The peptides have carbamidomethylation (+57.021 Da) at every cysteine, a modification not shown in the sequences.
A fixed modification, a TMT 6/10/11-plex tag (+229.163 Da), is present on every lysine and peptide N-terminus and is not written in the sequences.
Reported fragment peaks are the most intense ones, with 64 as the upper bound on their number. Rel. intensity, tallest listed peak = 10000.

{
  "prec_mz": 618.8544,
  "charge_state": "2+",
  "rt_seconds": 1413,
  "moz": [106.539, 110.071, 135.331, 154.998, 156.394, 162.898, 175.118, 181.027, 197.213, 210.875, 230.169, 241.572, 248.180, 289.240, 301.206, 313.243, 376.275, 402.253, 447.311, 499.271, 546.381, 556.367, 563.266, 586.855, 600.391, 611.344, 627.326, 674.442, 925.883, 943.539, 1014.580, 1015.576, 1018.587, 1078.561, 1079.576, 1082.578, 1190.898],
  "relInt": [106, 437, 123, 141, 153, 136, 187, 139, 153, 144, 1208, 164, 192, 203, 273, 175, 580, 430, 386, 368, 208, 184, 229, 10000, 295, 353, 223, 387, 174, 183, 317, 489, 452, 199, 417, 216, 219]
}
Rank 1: AM(+15.99)DQVAK (confidence 90%)
Chemical formula: C47[13C]8H95N11[15N]2O16S
Theoretical neutral mass: 1235.6950 Da
Mass error: -0.6 ppm
Explained intensity: 68%
Species: Felis catus
Neutral mass: 1235.694 Da
Residues whose order the peaks leave open: M2-D3
Assignments: 230.169 = whole tag | 301.206 = b(1) | 376.275 = y(1) | 447.311 = y(2) | 499.271 = b(3)-64 | 546.381 = y(3) | 563.266 = b(3) | 586.855 = prec-64^2 | 627.326 = b(4)-64 | 674.442 = y(4)

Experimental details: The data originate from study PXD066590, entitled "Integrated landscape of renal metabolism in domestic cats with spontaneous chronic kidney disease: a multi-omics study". The sample material stems from Felis catus. Cleavage enzyme: trypsin. The peptides were measured on Orbitrap Fusion Lumos.